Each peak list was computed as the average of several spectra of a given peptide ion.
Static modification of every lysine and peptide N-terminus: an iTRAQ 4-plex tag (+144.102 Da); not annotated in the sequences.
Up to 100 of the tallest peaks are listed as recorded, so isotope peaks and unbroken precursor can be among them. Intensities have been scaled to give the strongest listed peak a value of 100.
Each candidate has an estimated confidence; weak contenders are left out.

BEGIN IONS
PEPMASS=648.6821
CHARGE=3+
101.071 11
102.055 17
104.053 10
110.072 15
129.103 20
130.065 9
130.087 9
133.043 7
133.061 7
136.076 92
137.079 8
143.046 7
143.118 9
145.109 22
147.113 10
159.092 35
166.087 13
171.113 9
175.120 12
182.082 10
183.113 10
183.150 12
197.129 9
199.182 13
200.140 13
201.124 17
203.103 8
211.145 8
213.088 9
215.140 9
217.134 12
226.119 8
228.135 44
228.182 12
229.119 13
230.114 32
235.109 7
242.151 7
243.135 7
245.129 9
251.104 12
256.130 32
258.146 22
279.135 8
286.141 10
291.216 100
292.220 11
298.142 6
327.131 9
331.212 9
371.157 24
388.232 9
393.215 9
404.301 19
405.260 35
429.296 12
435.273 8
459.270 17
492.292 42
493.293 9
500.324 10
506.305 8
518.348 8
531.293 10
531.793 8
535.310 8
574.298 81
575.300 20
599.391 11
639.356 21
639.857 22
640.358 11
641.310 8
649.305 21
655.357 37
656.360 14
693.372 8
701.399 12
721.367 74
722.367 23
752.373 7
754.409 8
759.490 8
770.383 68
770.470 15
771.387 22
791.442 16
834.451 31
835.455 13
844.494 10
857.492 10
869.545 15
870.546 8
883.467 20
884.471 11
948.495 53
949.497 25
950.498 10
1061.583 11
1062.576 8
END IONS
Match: SVQDFLNLIDYSNK
Chance of being right: 0.99
Formula: C82[13C]6H138N20[15N]2O27
Theoretical neutral mass: 1943.0244 Da
Backbone bonds with an ion: 12 of 13
Peak annotations:
imm. Q 101.071
imm. Y 136.076
imm. Y+i 137.079
tag ion 145.109
internal-VQ-CO 200.140
internal-ID-CO 201.124
internal-VQ 228.135
internal-ID 229.119
internal-YS 251.104
y1 291.216
y1+i 292.220
b2 331.212
y2-NH3 388.232
y2 405.260
b3 459.270
y3 492.292
y3+i 493.293
b4 574.298
b4+i 575.300
y4 655.357
y4+i 656.360
a5 693.372
b5 721.367
b5+i 722.367
y5-H2O 752.373
y5 770.383
y5+i 771.387
b6 834.451
b6+i 835.455
y6 883.467
y6+i 884.471
b7 948.495
b7+i 949.497
b7+2i 950.498
b8 1061.583
b8+i 1062.576

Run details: Species sampled: Plasmodium falciparum. Fragmentation was done with HCD.